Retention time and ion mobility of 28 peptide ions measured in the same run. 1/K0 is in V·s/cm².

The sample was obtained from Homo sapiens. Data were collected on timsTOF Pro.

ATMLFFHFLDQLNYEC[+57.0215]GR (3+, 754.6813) RT 98.1 min; 1/K0 = 0.977
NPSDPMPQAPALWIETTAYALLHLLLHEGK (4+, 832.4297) RT 114.5 min; 1/K0 = 1.059
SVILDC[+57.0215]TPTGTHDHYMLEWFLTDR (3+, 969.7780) RT 85.6 min; 1/K0 = 1.059
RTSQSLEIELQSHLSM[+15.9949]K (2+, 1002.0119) RT 45.0 min; 1/K0 = 1.252
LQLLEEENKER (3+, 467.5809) RT 34.6 min; 1/K0 = 0.793
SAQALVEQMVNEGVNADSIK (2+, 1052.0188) RT 79.8 min; 1/K0 = 1.306
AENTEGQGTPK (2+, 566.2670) RT 0.9 min; 1/K0 = 0.868
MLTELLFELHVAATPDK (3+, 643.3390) RT 90.2 min; 1/K0 = 0.933
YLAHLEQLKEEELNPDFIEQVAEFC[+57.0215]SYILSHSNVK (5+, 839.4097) RT 103.4 min; 1/K0 = 1.050
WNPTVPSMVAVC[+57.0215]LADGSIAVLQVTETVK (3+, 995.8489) RT 109.9 min; 1/K0 = 1.183
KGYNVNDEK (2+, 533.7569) RT 1.6 min; 1/K0 = 0.857
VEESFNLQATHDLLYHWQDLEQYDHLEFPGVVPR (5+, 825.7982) RT 99.5 min; 1/K0 = 1.046
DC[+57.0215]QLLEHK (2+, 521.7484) RT 24.1 min; 1/K0 = 0.854
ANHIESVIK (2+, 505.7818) RT 23.5 min; 1/K0 = 0.886
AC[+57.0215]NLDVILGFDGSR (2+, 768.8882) RT 77.6 min; 1/K0 = 1.045
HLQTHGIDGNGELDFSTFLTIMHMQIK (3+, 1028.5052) RT 95.0 min; 1/K0 = 1.224
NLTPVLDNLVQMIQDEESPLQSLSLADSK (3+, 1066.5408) RT 112.4 min; 1/K0 = 1.094
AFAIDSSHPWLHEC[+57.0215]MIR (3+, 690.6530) RT 60.7 min; 1/K0 = 0.931
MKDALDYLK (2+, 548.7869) RT 45.9 min; 1/K0 = 0.910
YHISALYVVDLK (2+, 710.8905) RT 64.6 min; 1/K0 = 1.035
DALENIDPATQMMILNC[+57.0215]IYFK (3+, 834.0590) RT 105.2 min; 1/K0 = 0.963
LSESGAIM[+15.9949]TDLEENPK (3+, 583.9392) RT 62.8 min; 1/K0 = 0.857
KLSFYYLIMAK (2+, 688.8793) RT 71.7 min; 1/K0 = 1.017
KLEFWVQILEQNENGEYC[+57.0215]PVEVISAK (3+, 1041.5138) RT 96.2 min; 1/K0 = 1.086
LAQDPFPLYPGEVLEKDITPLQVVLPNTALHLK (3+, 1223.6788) RT 103.9 min; 1/K0 = 1.245
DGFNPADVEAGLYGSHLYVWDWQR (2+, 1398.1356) RT 97.3 min; 1/K0 = 1.349
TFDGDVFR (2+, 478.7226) RT 46.0 min; 1/K0 = 0.840
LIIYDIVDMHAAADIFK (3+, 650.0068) RT 98.1 min; 1/K0 = 0.942